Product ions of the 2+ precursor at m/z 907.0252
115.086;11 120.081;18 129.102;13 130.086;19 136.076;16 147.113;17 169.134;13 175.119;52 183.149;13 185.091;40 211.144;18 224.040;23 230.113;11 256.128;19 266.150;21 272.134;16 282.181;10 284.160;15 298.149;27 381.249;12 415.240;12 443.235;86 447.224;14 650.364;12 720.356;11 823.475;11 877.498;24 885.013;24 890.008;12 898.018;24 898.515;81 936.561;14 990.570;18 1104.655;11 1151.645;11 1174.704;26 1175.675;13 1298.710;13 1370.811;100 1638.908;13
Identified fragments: 120.081 = immonium F, 175.119 = y1, 230.113 = b3, 272.134 = y2-NH3, 381.249 = int(PVAL), 415.240 = a5, 443.235 = b5, 823.475 = b9, 877.498 = y7, 898.018 = p-H2O^2, 898.515 = p-NH3^2, 936.561 = b10, 990.570 = y8, 1151.645 = b12, 1174.704 = y10, 1298.710 = b13, 1370.811 = y12, 1638.908 = b16
Peptide matches:
1) GATGRPVALLSQFLLNR: 99%
Modified residues: none
Calculated mass: 1812.0370 Da
Precursor mass error: -0.6 ppm
Intensity explained: 59%
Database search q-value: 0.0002
Measured neutral mass: 1812.036 Da
Order not shown by the fragments: G1-T3, G4-R5, P6-V7, A8-L9, S11-Q12, L14-N16

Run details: Digestion: trypsin. Spectra from Q Exactive HF.